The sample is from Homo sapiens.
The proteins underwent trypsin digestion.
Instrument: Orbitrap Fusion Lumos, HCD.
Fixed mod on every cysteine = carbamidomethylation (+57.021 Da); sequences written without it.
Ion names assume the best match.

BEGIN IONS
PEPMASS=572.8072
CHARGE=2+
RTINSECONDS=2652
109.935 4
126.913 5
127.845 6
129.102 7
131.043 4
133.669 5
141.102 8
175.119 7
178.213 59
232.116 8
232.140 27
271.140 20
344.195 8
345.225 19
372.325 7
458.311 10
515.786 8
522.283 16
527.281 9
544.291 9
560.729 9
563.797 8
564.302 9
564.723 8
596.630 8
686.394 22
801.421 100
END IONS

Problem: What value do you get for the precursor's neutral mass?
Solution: 1143.600 Da, obtained as 2 × (m/z − 1.00728).

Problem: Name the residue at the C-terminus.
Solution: Arginine (R).

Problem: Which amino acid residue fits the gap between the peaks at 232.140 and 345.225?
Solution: Spacing 113.085 -> leucine or isoleucine (L/I), residue mass 113.084.

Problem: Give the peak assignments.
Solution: {"175.119": "y1 +R", "232.140": "y2 +G", "345.225": "y3 +L", "458.311": "y4 +L", "686.394": "y6 +NN", "801.421": "y7 +D", "522.283": "y8(2+) +K[GG]", "344.195": "b2 +TK[GG]", "563.797": "precursor-H2O(2+)", "564.302": "precursor-H2O(2+) iso1"}

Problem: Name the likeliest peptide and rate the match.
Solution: TK[GG]DNNLLGR (0.99)

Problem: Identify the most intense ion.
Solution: What appears at m/z 801.421 is y7, namely the last 7 residues (DNNLLGR), charge 1+.